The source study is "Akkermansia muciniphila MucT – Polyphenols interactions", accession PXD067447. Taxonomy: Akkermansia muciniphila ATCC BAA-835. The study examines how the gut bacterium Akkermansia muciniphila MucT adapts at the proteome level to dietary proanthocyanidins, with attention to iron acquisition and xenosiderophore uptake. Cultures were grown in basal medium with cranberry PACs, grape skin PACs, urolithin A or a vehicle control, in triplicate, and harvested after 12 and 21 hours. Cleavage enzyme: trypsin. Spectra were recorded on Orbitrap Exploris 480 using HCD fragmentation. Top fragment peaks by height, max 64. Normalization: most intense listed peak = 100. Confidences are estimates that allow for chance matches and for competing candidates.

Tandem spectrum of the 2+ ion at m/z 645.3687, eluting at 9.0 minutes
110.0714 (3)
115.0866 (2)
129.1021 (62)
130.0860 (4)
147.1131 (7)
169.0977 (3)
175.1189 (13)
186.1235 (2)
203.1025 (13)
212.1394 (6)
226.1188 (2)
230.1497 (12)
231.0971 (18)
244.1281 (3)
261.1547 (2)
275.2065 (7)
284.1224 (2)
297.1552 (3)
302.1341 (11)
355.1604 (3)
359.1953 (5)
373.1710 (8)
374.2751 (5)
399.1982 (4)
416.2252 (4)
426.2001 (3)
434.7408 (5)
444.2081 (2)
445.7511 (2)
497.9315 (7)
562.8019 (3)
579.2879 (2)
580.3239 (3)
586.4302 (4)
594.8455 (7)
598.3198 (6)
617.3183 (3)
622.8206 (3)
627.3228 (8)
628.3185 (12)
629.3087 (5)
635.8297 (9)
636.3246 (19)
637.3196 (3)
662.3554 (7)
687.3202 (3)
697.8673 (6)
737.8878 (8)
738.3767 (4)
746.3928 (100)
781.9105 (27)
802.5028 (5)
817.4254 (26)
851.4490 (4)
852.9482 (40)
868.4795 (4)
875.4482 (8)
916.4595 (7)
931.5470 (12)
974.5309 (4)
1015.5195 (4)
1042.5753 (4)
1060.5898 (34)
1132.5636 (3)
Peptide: TKEETDLVVKK
Probability correct: 99%
Other possibilities: -
PTMs: none
Precursor mass error: -0.8 ppm
Matched intensity: 30%
Bonds covered: 8 of 10
Protein's organism: Akkermansia muciniphila
Order not shown by the fragments: T5-D6, L7-V8
Peak labels:
110.0714 (3) unassigned
115.0866 (2) unassigned
129.1021 (62) y1-H2O
130.0860 (4) y1-NH3
147.1131 (7) y1
169.0977 (3) unassigned
175.1189 (13) unassigned
186.1235 (2) unassigned
203.1025 (13) unassigned
212.1394 (6) b2-H2O
226.1188 (2) unassigned
230.1497 (12) b2
231.0971 (18) unassigned
244.1281 (3) unassigned
261.1547 (2) unassigned
275.2065 (7) y2
284.1224 (2) unassigned
297.1552 (3) unassigned
302.1341 (11) unassigned
355.1604 (3) unassigned
359.1953 (5) b3
373.1710 (8) unassigned
374.2751 (5) y3
399.1982 (4) unassigned
416.2252 (4) unassigned
426.2001 (3) unassigned
434.7408 (5) unassigned
444.2081 (2) unassigned
445.7511 (2) unassigned
497.9315 (7) unassigned
562.8019 (3) unassigned
579.2879 (2) unassigned
580.3239 (3) unassigned
586.4302 (4) y5
594.8455 (7) y10++
598.3198 (6) unassigned
617.3183 (3) unassigned
622.8206 (3) unassigned
627.3228 (8) unassigned
628.3185 (12) unassigned
629.3087 (5) unassigned
635.8297 (9) unassigned
636.3246 (19) unassigned
637.3196 (3) unassigned
662.3554 (7) unassigned
687.3202 (3) unassigned
697.8673 (6) unassigned
737.8878 (8) unassigned
738.3767 (4) unassigned
746.3928 (100) unassigned
781.9105 (27) unassigned
802.5028 (5) y7
817.4254 (26) unassigned
851.4490 (4) unassigned
852.9482 (40) unassigned
868.4795 (4) unassigned
875.4482 (8) unassigned
916.4595 (7) b8
931.5470 (12) y8
974.5309 (4) unassigned
1015.5195 (4) b9
1042.5753 (4) y9-H2O
1060.5898 (34) y9
1132.5636 (3) unassigned